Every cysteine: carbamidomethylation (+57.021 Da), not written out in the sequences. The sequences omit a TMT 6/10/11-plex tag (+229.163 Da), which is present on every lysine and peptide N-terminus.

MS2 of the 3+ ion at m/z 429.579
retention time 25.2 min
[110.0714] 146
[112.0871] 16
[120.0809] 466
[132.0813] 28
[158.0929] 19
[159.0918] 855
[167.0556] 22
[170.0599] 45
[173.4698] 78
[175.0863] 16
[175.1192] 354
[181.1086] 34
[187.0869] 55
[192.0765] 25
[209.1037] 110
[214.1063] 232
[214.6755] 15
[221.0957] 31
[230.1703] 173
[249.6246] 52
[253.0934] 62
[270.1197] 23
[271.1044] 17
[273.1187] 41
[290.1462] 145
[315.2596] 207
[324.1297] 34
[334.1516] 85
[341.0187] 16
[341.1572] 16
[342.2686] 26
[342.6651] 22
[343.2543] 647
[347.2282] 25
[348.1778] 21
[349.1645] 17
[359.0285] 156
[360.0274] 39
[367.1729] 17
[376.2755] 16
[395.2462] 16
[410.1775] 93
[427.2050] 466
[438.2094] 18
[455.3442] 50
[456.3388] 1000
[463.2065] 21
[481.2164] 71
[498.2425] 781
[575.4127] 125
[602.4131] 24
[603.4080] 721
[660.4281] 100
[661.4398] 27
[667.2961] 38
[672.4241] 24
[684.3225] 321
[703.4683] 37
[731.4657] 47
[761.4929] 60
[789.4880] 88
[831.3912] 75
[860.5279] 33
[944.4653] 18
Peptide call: IIFWAHDR
Chance of being right: 99%
Modified residues: only the fixed ones
Elemental formula: C59[13C]4H92N15[15N]O13
Calculated mass: 1285.7134 Da
Share of listed intensity explained: 87%
Cleavages seen: 7 of 7
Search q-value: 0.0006
Protein match: Maltose/maltodextrin-binding periplasmic protein (malE, P0AEX9)
Protein positions: 85-92
Order taken from the database: none
Assigned peaks: imm H (110.0714), imm R-NH3 (112.0871), imm F (120.0809), y1-NH3 (158.0929), imm W (159.0918), y1 (175.1192), AH-CO internal (181.1086), AH internal (209.1037), y3^2+ (214.1063), cleaved tag (230.1703), y4^2+ (249.6246), HD internal (253.0934), y2-NH3 (273.1187), y2 (290.1462), a1 (315.2596), AHD internal (324.1297), y5-NH3^2+ (334.1516), y5^2+ (342.6651), b1 (343.2543), y3-NH3 (410.1775), y3 (427.2050), b2 (456.3388), y4-NH3 (481.2164), y4 (498.2425), a3 (575.4127), b3 (603.4080), y5-NH3 (667.2961), y5 (684.3225), a4 (761.4929), b4 (789.4880), y6 (831.3912), b5 (860.5279)

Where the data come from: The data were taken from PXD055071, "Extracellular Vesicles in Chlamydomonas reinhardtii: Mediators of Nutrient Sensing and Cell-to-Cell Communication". The sample under study is from Chlamydomonas reinhardtii. Recorded for this sample: material: extracellular vesicles from culture medium. Digestion: trypsin. Measured on Orbitrap Fusion (HCD).